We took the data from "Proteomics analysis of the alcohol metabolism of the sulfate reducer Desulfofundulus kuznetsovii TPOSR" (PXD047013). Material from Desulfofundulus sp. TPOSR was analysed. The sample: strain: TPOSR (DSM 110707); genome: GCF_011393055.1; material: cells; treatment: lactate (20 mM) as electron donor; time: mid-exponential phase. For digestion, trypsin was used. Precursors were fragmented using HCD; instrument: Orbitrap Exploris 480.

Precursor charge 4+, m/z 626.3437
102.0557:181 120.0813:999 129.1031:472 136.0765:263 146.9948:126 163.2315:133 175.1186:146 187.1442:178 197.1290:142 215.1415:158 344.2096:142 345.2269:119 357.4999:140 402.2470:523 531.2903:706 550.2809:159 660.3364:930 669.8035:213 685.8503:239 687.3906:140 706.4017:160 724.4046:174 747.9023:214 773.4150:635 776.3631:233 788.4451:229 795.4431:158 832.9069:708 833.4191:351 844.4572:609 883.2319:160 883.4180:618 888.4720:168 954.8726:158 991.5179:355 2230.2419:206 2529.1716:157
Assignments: 102.0557 is imm(E) | 120.0813 is imm(F) | 175.1186 is y1 | 345.2269 is y3 | 402.2470 is y4 | 531.2903 is y5 | 660.3364 is y6 | 687.3906 is b6 | 747.9023 is b16-NH3^2+ | 773.4150 is y7 | 788.4451 is b7 | 844.4572 is y8 | 991.5179 is y9
Suggested sequence: LKNMVTTPGGTAIAGVFALEEGGLR
Chance of being right: 90%
Monoisotopic mass: 2501.3312 Da
Intensity explained: 51%
Cleavages seen: 10 of 24
Protein match: Pyrroline-5-carboxylate reductase (proC, A0A1M6CFV4)
Protein positions: 227-251